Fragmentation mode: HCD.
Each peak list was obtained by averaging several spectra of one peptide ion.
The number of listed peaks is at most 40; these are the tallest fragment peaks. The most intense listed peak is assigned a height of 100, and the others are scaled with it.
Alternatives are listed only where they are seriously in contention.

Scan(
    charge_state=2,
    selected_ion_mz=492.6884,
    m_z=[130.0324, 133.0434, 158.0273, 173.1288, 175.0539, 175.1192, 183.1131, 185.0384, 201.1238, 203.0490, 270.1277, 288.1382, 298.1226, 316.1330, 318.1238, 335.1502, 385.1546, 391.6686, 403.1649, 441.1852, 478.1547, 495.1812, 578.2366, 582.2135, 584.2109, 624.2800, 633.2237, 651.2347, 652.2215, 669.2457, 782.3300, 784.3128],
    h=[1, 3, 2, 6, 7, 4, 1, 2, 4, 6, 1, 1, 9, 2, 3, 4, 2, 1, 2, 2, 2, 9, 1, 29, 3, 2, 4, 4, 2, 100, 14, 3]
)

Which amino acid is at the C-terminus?
That is arginine (R).

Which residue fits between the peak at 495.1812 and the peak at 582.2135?
The two peaks differ by 87.0323; this matches serine (S), residue mass 87.0320.

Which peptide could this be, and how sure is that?
* [+42.0106]-C[+57.0215]ISSC[+57.0215]C[+57.0215]R (confidence 99%)

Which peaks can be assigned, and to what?
- y1, 175.1192
- y2, 335.1502
- y3, 495.1812
- y4, 582.2135
- y5, 669.2457
- y6, 782.3300
- y6^2+, 391.6686
- b1, 203.0490
- b2, 316.1330
- b3, 403.1649
- y2-NH3, 318.1238
- y3-NH3, 478.1547
- y5-H2O, 651.2347
- y5-NH3, 652.2215
- b2-H2O, 298.1226
- b3-H2O, 385.1546
- a1, 175.0539
- a2, 288.1382
- internal-IS-CO, 173.1288
- internal-IS-H2O, 183.1131
- internal-IS, 201.1238
- imm(C(cam)), 133.0434

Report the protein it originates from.
Keratin-associated protein 4-3 (KRTAP4-3, Q9BYR4), residues 45 to 51; number of other genes with the same peptide: 6.

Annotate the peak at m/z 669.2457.
m/z 669.2457: y5, the last 5 residues (SSCCR), charge 1+.

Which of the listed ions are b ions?
b1, b2 and b3.